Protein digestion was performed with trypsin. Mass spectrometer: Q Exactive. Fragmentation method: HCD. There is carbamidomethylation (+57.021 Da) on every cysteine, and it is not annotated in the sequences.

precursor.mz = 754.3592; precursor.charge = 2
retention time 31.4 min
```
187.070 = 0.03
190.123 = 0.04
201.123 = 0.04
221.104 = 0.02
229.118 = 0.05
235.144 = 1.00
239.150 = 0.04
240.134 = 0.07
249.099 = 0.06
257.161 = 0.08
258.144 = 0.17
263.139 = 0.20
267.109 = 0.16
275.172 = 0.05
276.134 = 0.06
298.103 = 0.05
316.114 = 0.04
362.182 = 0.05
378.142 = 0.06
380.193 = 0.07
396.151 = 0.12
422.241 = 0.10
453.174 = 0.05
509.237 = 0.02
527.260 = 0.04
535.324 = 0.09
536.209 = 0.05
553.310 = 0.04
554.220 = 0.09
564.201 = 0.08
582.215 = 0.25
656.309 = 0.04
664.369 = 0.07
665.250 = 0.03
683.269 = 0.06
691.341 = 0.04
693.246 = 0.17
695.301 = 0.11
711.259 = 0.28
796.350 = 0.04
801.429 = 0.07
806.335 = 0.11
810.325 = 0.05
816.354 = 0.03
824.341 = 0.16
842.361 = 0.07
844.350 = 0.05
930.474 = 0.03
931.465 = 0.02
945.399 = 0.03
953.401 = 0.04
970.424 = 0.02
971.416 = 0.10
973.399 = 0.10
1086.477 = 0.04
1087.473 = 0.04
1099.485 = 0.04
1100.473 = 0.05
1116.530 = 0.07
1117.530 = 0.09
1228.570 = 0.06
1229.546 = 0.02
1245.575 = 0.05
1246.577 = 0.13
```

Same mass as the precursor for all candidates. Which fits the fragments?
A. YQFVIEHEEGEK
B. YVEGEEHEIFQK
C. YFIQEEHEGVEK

B: YVEGEEHEIFQK.

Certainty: secure
Peak assignments: 235.144 is a2+, 257.161 is y2-H2O+, 258.144 is y2-NH3+, 263.139 is b2+, 275.172 is y2+, 298.103 is int. EGE-H2O, 316.114 is int. EGE, 362.182 is int. HEI-H2O, 378.142 is int. EEH-H2O, 380.193 is int. HEI, 396.151 is int. EEH, 422.241 is y3+, 453.174 is int. GEEH, 509.237 is int. EHEI, 527.260 is int. HEIF, 535.324 is y4+, 664.369 is y5+, 801.429 is y6+, 816.354 is a7+, 844.350 is b7+, 930.474 is y7+, 945.399 is a8+, 973.399 is b8+, 1086.477 is b9+, 1087.473 is b9+ M+1, 1116.530 is y9+, 1245.575 is y10+